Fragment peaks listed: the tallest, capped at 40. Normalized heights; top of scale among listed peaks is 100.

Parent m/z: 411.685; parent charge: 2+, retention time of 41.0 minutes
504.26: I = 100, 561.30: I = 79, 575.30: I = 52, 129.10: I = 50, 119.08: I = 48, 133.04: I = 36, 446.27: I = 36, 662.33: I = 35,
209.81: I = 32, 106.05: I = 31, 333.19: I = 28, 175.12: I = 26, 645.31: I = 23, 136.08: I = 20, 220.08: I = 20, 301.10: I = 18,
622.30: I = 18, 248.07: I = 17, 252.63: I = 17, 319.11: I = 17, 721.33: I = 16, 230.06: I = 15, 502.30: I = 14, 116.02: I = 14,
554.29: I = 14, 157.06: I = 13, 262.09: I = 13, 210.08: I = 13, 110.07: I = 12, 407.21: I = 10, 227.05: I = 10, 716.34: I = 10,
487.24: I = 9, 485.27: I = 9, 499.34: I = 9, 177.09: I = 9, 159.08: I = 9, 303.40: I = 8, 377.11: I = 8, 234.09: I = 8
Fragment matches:
504.26  y4
575.30  y5
133.04  a1
662.33  y6
175.12  y1
645.31  y6-17
220.08  a2
301.10  b3-18
248.07  b2
252.63  y4(2+)
319.11  b3
230.06  b2-18
407.21  y3
487.24  y4-17
159.08  internal SA
Rank 1: C(+57.02)SAPMTR [high]
Modifications: carbamidomethylation on C1
Theoretical neutral mass: 821.3524 Da
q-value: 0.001
Source protein: GEO08987p1 (Dmel\CG5323, Q7JVK8)
Neutral mass: 821.355 Da
Order not shown by the fragments: M5-T6
Probably co-isolated: TC(+57.02)DIASR [z=2] - b2 262.09, y3 333.19, b3 377.11, y4 446.27, y5 561.30, y6 721.33

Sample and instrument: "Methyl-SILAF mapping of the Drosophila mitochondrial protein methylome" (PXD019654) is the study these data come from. Sampled organism(s): Drosophila melanogaster. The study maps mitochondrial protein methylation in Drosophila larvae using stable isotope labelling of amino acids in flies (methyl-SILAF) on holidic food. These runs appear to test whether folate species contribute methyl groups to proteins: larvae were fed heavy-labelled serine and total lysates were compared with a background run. The protease used was trypsin. Fragment ions were generated by HCD.